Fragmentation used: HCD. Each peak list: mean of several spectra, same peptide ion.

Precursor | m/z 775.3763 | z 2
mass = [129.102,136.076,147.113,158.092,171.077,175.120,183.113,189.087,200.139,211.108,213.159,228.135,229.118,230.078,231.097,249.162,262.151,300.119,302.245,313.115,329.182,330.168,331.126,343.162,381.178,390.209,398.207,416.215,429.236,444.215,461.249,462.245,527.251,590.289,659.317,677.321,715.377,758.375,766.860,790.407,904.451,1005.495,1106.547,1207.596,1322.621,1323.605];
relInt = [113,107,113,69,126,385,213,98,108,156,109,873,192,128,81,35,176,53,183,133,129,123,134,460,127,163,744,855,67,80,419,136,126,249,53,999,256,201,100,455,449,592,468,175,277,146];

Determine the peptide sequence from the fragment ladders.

The precursor at m/z 775.3763, charge 2+, has a neutral mass of 1548.738 Da.

y ladder from the C-terminus, baseline water + proton = 19.018:
y1 175.120: +156.102 = R
y2 262.151: +87.031 = S
y3 390.209: +128.058 = Q
y4 461.249: +71.040 = A
y5 590.289: +129.040 = E
y6 677.321: +87.032 = S
y7 790.407: +113.086 = L/I
y8 904.451: +114.044 = N
y9 1005.495: +101.044 = T
y10 1106.547: +101.052 = T
y11 1207.596: +101.049 = T
y12 1322.621: +115.025 = possibly D
From the final y ion to the full peptide (MH+): 227.12 = a gap consistent with A + R, or L/I + N, or Q + V

b series, N-terminal end first, starting from the mass of a proton (1.007):
b2 228.135: +227.128 = a gap consistent with A + R, or L/I + N, or Q + V
b3 343.162: +115.027 = possibly D
b4 444.215: +101.053 = T

Partial sequence: <227.128><115.027>TTTNLSEAQSR. L stands for leucine or isoleucine, which have the same mass.

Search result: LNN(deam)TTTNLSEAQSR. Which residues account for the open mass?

227.128 Da is LN, whose residues add up to 227.127.
115.027 Da is N(deam), whose residues add up to 115.027.
The peptide's calculated mass is 1548.738 Da.

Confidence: very high
What each peak is: y(1) = 175.120, y(2) = 262.151, y(3) = 390.209, y(4) = 461.249, y(5) = 590.289, y(6) = 677.321, y(7) = 790.407, y(8) = 904.451, y(9) = 1005.495, y(10) = 1106.547, y(11) = 1207.596, y(12) = 1322.621, b(2) = 228.135, b(3) = 343.162, b(4) = 444.215, y(1)-NH3 = 158.092, y(6)-H2O = 659.317, b(2)-NH3 = 211.108, b(5)-H2O = 527.251, a(2) = 200.139, a(4) = 416.215, parent-NH3++ = 766.860, internal NN(deam) = 230.078, internal NN(deam)T-H2O = 313.115, internal TNL = 329.182, internal LSE = 330.168, internal NN(deam)T = 331.126, y(4) M+1 = 462.245, y(12) M+1 = 1323.605